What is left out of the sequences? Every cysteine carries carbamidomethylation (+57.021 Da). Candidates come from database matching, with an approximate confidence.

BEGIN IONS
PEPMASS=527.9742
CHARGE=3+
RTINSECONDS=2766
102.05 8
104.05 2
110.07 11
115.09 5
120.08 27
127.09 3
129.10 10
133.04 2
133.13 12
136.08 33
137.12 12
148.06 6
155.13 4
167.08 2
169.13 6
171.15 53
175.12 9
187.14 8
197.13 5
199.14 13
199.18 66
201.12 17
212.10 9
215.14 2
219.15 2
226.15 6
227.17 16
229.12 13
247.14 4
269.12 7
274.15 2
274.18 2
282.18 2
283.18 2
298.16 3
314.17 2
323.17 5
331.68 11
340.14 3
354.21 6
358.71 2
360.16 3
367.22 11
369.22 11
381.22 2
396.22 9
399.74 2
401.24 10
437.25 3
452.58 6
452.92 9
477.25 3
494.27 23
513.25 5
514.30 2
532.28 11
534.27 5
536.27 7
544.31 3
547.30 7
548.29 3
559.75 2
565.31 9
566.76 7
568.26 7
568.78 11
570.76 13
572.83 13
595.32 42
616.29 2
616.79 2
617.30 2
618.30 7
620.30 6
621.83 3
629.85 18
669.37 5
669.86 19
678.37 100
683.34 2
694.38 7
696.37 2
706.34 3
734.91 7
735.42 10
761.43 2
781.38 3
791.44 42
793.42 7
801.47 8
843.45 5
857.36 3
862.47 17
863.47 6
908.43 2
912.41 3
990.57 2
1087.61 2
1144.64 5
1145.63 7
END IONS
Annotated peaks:
175.12  y_1+
274.18  y_2+
437.25  y_3+
494.27  y_4+
595.32  y_5+
298.16  y_5++
694.38  y_6+
791.44  y_7+
396.22  y_7++
862.47  y_8+
990.57  y_9+
1087.61  y_10+
544.31  y_10++
1144.64  y_11+
572.83  y_11++
629.85  y_12++
678.37  y_13++
452.58  y_13+++
734.91  y_14++
227.17  b_2+
477.25  y_4-NH3+
669.37  y_13-H2O++
669.86  y_13-NH3++
199.18  a_2+
169.13  internal PV-CO
197.13  internal PV
201.12  internal VT
212.10  internal PN
226.15  internal PK
269.12  internal PNG
283.18  internal GPK
354.21  internal GPKA
136.08  imm. Y
452.92  y_13+++ 13C
735.42  y_14++ 13C
1145.63  y_11+ 13C
What it could be: {"ILPNGPKAPVTGYVR": "99%"}
Formula: C73H120N20O19
Backbone bonds with an ion: 14 of 14
Organism: Homo sapiens
Order not fixed by the main ion series: none

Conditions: This one is from Homo sapiens. Sample details: extract: whole proteome; method: triplex SILAC (light/medium/heavy), basic reversed-phase fractionation, Q Exactive; silac mix: light lenalidomide 1 uM, medium lenalidomide 10 uM, heavy DMSO; fraction: 15. enzyme=trypsin. The spectra were recorded with HCD fragmentation.